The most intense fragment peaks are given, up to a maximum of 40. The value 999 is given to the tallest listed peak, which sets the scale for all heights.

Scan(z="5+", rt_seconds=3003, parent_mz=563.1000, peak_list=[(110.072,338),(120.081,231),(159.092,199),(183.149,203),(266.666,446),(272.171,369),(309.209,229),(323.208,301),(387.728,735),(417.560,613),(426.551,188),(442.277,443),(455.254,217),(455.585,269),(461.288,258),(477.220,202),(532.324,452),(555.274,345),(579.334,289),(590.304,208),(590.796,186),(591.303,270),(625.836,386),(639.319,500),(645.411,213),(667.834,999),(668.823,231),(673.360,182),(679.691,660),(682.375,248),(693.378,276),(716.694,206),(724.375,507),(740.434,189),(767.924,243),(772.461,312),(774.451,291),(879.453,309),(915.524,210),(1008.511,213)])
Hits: {"PLLHALEPAGHNLLGPATEWNHGLPR picked at isotope +1": "possible, 50%", "PLLHALEPAGHN[Deamidated]LLGPATEWNHGLPR": "unlikely, 35%"}
From protein: Protein STPG3 (STPG3, Q8N7X2); Species: Homo sapiens; Precursor neutral mass: 2810.464 Da (M+1 peak)
Peak annotations for the leading candidate:
* 110.072 = imm. H
* 159.092 = imm. W
* 183.149 = a2
* 266.666 = b5(2+)
* 272.171 = y2
* 323.208 = b6(2+)
* 387.728 = b7(2+)
* 417.560 = b12(3+)
* 426.551 = y11(3+)
* 442.277 = y4
* 455.254 = b13(3+)
* 455.585 = b13(3+) iso1
* 461.288 = b4
* 477.220 = internal PAGHN
* 532.324 = b5
* 555.274 = y9(2+)
* 579.334 = y5
* 590.304 = internal PAGHNL
* 590.796 = y10(2+)
* 591.303 = y10(2+) iso1
* 625.836 = b12(2+)
* 639.319 = y11(2+)
* 645.411 = b6
* 667.834 = y12(2+)
* 679.691 = y19(3+)
* 682.375 = b13(2+)
* 693.378 = y6
* 724.375 = y13(2+)
* 774.451 = b7
* 879.453 = y7

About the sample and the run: The material is from Homo sapiens. The protease here was trypsin. Fragmentation used: HCD.